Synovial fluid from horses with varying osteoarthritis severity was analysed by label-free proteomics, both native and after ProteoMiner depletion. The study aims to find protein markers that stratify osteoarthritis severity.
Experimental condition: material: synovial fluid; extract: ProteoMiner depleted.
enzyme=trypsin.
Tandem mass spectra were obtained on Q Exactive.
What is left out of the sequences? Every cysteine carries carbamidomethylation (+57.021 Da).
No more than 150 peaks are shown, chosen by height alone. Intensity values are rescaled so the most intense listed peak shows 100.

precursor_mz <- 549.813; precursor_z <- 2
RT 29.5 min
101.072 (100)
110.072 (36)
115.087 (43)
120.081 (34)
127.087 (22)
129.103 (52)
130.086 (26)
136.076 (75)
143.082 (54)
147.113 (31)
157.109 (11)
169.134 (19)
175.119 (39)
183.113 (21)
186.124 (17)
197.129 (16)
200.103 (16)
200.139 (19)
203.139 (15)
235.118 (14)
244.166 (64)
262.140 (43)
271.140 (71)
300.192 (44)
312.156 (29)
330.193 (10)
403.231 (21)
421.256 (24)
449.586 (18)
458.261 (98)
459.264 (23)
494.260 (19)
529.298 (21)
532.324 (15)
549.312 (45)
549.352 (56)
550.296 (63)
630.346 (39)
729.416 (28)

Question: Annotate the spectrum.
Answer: immonium Q at 101.07, y4 at 458.26, b3 at 271.14, b2 at 143.08, y1-H2O at 129.10, internal-VVT at 300.19, a2 at 115.09, y2 at 262.14, y6 at 630.35, y1 at 147.11, internal-PVD at 312.16, y7 at 729.42, y1-NH3 at 130.09, y4 isotope at 459.26, y5 at 529.30

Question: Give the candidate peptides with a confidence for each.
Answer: AAQVVTAPVDK (confidence 0.99)

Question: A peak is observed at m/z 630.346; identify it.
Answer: The identity of the m/z 630.346 peak is y6: the last 6 residues (TAPVDK), charge 1+.